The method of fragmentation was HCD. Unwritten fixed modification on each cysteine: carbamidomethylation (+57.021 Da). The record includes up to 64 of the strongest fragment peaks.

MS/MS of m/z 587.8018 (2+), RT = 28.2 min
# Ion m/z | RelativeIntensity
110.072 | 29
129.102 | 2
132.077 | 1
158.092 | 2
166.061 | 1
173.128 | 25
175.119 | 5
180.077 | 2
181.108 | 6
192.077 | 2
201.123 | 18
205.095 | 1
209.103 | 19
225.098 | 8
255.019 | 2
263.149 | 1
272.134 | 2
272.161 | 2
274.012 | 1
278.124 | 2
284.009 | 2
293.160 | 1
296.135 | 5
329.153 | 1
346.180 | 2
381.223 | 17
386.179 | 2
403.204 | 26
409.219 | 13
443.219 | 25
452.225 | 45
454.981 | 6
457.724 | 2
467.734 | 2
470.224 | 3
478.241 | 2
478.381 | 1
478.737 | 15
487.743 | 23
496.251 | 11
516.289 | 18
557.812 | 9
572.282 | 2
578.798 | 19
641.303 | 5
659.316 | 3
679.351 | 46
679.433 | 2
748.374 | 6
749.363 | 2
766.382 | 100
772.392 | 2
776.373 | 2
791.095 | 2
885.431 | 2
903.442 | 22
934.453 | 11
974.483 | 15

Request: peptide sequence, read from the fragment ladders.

Precursor: m/z 587.8018; charge: 2+; neutral mass: 1173.589 Da.

y series (read from the C-terminus; start 19.018, water plus a proton):
y1 175.119: +156.101 = R
y? 346.180: +171.061 = maybe G + N; order not shown
y? 403.204: +57.024 = G
y? 516.289: +113.085 = L/I
y? 679.351: +163.062 = Y
y? 766.382: +87.031 = S
y? 903.442: +137.060 = H
y? 974.483: +71.041 = A
Spacing between the final y ion and MH+: 200.11 = maybe L/I + S, or T + V; order not shown

b ions in order from the N-terminus, measured from a proton (1.007):
b2 201.123: +200.116 = maybe L/I + S, or T + V; order not shown
b3 272.161: +71.038 = A
b4 409.219: +137.058 = H
b5 496.251: +87.032 = S
b6 659.316: +163.065 = Y
b7 772.392: +113.076 = L/I

That gives [gap 200.116]AHSYLG[gap 171.061]R; these steps do not settle the rest. Mass does not tell L from I, so L stands for either.

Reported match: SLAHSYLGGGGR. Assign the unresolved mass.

SL weighs 200.116, for the gap of 200.116.
GGG weighs 171.064, for the gap of 171.061.
The whole peptide comes to 1173.589 Da, against 1173.589 measured.

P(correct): 99%
Assignments: {"y1": 175.12, "y4": 346.18, "y5": 403.20, "y6": 516.29, "y7": 679.35, "y8": 766.38, "y9": 903.44, "y9++": 452.23, "y10": 974.48, "y10++": 487.74, "b2": 201.12, "b3": 272.16, "b4": 409.22, "b5": 496.25, "b6": 659.32, "b7": 772.39, "y1-NH3": 158.09, "y3-NH3": 272.13, "y4-NH3": 329.15, "y5-NH3": 386.18, "y8-H2O": 748.37, "y8-NH3": 749.36, "y9-H2O": 885.43, "y9-H2O++": 443.22, "y10-H2O++": 478.74, "b5-H2O": 478.24, "b6-H2O": 641.30, "a2": 173.13, "a4": 381.22, "precursor-H2O++": 578.80, "internal AH-CO": 181.11, "internal AH": 209.10, "internal HS": 225.10, "internal AHS-H2O": 278.12, "internal AHS": 296.14, "imm(H)": 110.07}